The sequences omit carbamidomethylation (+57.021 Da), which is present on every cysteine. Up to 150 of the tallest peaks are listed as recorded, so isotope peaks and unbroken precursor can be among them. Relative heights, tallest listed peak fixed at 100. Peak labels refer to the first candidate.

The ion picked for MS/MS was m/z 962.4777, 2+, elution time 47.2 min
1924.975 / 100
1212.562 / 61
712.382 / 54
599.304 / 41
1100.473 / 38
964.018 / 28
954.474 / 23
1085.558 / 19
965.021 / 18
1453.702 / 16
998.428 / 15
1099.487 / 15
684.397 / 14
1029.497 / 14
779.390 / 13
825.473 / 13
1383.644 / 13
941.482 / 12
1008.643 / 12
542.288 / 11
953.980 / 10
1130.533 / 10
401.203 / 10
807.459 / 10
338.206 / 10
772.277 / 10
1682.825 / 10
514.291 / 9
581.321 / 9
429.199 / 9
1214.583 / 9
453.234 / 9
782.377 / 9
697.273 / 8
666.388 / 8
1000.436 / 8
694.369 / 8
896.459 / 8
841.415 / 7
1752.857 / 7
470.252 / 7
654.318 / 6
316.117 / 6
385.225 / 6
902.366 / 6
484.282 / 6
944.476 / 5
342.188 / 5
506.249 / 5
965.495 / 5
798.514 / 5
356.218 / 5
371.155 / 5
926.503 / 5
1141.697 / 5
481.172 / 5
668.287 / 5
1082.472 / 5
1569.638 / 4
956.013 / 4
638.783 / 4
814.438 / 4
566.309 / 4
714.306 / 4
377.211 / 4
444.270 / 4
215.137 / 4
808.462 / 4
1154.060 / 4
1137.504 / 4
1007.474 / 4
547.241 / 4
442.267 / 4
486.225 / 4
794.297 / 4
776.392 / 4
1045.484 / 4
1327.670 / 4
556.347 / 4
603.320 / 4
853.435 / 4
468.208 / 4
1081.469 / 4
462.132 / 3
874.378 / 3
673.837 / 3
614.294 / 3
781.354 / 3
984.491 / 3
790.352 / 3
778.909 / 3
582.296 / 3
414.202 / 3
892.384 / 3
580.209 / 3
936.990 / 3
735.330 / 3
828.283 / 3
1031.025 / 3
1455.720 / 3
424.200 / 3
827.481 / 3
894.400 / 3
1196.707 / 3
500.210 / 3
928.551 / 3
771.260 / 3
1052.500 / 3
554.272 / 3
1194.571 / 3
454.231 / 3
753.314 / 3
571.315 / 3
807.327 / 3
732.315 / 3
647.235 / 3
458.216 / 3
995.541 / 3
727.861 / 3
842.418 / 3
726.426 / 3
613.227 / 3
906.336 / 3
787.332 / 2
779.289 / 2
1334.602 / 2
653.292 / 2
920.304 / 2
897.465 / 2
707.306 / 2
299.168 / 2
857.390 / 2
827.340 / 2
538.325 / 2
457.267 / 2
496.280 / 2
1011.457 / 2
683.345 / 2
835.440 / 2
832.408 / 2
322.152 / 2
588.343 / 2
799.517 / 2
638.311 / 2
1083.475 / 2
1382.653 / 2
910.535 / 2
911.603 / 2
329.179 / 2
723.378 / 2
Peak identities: 506.249 y4, 998.428 y8, 1099.487 y9 +T, 1212.562 y10 +L, 1382.653 y12 +GI, 1453.702 y13 +A, 841.415 y15++ +LD, 356.218 b3 +ELL, 542.288 b5 +DA, 599.304 b6 +G, 712.382 b7 +I, 825.473 b8 +L, 926.503 b9 +T, 1081.469 y9-H2O, 1082.472 y9-NH3, 1194.571 y10-H2O, 654.318 y11-H2O++, 832.408 y15-H2O++, 338.206 b3-H2O, 453.234 b4-H2O, 694.369 b7-H2O, 807.459 b8-H2O, 995.541 b10-H2O, 215.137 a2, 514.291 a5, 684.397 a7, 953.980 p-NH3++, 808.462 b8-H2O isotope, 954.474 p-NH3++ isotope, 1083.475 y9-NH3 isotope
Proposed peptides:
#1 ELLDAGILTSEEFETEK | high
PTMs: none
Calculated mass: 1922.9361 Da
Share of listed intensity explained: 35%
Bond coverage: 9 of 16
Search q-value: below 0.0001
Taxon: Flavobacterium johnsoniae
Precursor neutral mass: 1922.941 Da
Order not shown by the fragments: E1-L2, S10-F13, E14-K17

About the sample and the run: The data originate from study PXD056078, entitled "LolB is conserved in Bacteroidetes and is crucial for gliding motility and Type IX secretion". The sample analysed here came from Flavobacterium johnsoniae. Protease: trypsin. The measurements were made on timsTOF Pro.